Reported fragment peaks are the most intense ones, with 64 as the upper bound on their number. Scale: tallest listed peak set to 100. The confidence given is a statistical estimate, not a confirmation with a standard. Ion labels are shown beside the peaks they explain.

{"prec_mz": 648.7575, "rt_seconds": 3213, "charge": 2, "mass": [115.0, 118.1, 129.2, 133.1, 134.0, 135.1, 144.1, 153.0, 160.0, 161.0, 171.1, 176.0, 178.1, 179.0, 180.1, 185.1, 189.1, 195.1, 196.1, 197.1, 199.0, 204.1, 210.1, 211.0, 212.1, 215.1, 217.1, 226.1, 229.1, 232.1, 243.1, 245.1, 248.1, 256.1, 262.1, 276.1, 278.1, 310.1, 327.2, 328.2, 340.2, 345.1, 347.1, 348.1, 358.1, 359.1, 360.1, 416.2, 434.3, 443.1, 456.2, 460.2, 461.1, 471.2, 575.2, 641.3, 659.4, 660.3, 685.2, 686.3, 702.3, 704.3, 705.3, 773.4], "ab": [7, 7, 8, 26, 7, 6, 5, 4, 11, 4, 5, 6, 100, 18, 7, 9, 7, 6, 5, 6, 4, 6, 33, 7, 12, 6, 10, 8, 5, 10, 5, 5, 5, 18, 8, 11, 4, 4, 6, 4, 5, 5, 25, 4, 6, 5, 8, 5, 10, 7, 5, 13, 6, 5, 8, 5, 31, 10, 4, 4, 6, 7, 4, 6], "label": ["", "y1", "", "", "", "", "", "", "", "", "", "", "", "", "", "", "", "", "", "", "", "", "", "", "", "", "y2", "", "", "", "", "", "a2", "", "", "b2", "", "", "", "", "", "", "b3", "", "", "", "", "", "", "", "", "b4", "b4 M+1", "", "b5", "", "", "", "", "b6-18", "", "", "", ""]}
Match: DC(+57.02)ALDEDTC(+57.02)VV
Conf.: highly likely
Other contenders: none
Mass error: -0.4 ppm | Intensity explained: 14% | Cleavages seen: 6 of 10 | Observed mass: 1295.500 Da | Cleavage: one end was not made by the enzyme

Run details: The digest was prepared with trypsin. Fragmentation type: HCD. Fragments were measured at unit resolution, so match them within 0.5 m/z.